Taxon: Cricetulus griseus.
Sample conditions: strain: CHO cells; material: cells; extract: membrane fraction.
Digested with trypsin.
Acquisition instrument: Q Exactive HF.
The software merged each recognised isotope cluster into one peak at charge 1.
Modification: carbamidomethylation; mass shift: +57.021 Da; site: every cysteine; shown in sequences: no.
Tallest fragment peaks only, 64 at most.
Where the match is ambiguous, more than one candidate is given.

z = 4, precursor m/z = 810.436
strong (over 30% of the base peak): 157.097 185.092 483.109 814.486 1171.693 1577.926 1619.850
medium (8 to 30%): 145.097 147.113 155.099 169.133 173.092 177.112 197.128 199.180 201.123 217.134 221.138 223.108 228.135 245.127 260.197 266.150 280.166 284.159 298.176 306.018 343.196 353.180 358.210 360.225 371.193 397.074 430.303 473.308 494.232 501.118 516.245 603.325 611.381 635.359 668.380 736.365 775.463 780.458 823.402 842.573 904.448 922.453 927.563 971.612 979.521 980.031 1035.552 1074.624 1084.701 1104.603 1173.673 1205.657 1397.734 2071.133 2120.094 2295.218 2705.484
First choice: SPVSYPSLLSHLTSSFLNHPFLPMILNVK
Probability: 0.99
Formula: C152H236N36O40S | Calculated mass: 3237.7260 Da | Bond coverage: 15 of 28 | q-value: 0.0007 | Stretches of unproven order: S1-P2, P6-L9, T13-H19, P23-I25, N27-V28
Ion assignments:
147.113 → y1
360.225 → y3
473.308 → y4
814.486 → y7
927.563 → y8
1074.624 → y9
1171.693 → y10
979.521 → y17^2+
2071.133 → y18
1104.603 → y19^2+
2295.218 → y20
2705.484 → y24
185.092 → b2
284.159 → b3
371.193 → b4
343.196 → y3-NH3
266.150 → b3-H2O
353.180 → b4-H2O
516.245 → b5-H2O
157.097 → a2
280.166 → internal-PSL-H2O
298.176 → internal-PSL
358.210 → internal-PFL
668.380 → internal-PMILNV